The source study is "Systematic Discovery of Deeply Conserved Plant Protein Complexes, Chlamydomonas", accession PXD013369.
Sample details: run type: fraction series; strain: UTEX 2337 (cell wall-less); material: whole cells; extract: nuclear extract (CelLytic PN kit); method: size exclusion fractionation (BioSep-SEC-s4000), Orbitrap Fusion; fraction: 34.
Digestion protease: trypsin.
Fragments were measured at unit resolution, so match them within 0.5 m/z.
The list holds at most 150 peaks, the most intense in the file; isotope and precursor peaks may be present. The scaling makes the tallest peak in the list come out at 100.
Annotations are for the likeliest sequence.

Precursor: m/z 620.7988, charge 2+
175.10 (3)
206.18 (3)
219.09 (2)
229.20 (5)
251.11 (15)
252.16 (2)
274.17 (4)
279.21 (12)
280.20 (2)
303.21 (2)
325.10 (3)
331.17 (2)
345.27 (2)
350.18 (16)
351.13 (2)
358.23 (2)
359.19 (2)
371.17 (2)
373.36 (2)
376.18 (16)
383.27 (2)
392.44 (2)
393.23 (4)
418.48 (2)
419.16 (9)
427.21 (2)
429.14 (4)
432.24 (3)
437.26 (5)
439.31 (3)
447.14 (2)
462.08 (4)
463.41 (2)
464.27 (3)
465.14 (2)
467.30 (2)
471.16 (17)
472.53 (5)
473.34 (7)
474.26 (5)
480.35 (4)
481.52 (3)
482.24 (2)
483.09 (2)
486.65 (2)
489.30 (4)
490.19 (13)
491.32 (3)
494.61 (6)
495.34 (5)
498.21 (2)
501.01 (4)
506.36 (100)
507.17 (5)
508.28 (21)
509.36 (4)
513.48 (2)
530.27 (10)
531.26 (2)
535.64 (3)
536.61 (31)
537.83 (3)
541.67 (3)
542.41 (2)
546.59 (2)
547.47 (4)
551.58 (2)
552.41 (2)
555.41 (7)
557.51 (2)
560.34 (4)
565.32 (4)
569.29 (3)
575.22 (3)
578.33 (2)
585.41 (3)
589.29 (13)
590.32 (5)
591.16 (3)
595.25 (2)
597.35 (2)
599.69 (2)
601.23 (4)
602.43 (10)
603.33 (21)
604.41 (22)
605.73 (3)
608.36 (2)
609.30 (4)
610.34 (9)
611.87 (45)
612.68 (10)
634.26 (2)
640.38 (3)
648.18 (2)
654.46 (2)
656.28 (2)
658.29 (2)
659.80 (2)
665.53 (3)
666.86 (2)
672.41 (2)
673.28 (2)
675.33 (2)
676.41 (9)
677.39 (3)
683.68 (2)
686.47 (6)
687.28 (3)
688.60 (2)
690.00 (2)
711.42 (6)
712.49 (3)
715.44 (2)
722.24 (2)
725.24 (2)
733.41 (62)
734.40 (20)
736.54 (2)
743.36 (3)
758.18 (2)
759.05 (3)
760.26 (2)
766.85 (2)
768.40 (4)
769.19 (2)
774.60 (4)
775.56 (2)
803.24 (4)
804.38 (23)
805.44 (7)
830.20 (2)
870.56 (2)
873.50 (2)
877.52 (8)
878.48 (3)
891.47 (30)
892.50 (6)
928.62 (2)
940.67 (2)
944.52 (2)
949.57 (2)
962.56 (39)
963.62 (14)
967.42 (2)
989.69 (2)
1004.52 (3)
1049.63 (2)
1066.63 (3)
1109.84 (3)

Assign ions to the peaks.
175.10 y1 +R; 274.17 y2 +V; 373.36 y3 +V; 589.29 y5 +DT; 676.41 y6 +S; 733.41 y7 +G; 804.38 y8 +A; 891.47 y9 +S; 962.56 y10 +A; 279.21 b2 +MF; 350.18 b3 +A; 437.26 b4 +S; 508.28 b5 +A; 565.32 b6 +G; 967.42 b10; 873.50 y9-H2O; 419.16 b4-H2O; 490.19 b5-H2O; 251.11 a2; 480.35 a5; 611.87 precursor-H2O²⁺; 351.13 b3 M+1; 491.32 b5-H2O M+1; 509.36 b5 M+1; 590.32 y5 M+1; 677.39 y6 M+1; 734.40 y7 M+1; 805.44 y8 M+1; 892.50 y9 M+1; 963.62 y10 M+1

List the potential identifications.
MFASAGSDTVVR [secure]